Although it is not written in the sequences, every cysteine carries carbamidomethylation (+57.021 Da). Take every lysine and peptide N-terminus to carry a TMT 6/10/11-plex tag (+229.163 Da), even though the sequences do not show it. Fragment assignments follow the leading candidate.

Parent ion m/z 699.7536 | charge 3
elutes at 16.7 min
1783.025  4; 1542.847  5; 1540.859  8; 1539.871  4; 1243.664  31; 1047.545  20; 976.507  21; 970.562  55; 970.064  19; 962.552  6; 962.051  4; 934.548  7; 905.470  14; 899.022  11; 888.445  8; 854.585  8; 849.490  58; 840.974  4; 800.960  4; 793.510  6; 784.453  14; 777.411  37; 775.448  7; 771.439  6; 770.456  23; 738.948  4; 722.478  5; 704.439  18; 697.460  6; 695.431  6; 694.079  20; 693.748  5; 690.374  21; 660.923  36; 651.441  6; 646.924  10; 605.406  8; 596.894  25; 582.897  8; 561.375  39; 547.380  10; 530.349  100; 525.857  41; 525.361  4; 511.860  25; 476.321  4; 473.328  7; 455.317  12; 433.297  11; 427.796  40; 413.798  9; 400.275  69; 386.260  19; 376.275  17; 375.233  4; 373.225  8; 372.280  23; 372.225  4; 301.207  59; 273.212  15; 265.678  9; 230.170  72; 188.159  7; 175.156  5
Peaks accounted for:
376.275 → y1+
433.297 → y2+
530.349 → y3+
265.678 → y3++
690.374 → y4+
777.411 → y5+
905.470 → y6+
976.507 → y7+
1047.545 → y8+
1243.664 → y10+
800.960 → y11++
849.490 → y12++
899.022 → y13++
301.207 → b1+
400.275 → b2+
854.585 → b4+
427.796 → b4++
476.321 → b5++
525.857 → b6++
561.375 → b7++
596.894 → b8++
660.923 → b9++
704.439 → b10++
784.453 → b11++
888.445 → y6-NH3+
840.974 → y12-NH3++
695.431 → b10-H2O++
775.448 → b11-H2O++
273.212 → a1+
372.280 → a2+
693.748 → precursor-H2O+++
694.079 → precursor-NH3+++
455.317 → internal PK
651.441 → internal VPKP
722.478 → internal PKPVA
793.510 → internal PKPVAA
230.170 → intact tag
Call: AVPKPVAAQSCPGK
Est. probability: 99%
Mods: only the fixed ones
Calculated mass: 2096.2385 Da
Matched intensity: 76%
Backbone bonds with an ion: 13 of 13
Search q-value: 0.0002
Source protein: Nucleolar and coiled-body phosphoprotein 1 (NOLC1, A0A8V0Z6M3)
Protein positions: 225-238
Organism: Gallus gallus
Precursor neutral mass: 2096.239 Da

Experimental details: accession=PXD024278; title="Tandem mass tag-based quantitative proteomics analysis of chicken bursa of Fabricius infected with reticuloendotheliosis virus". The sample was sourced from Gallus gallus. Conditions of this sample: strain: specific-pathogen-free chicken; material: bursa of Fabricius; fraction: 5. Protease used: trypsin. Run on Q Exactive Plus, fragmented with HCD.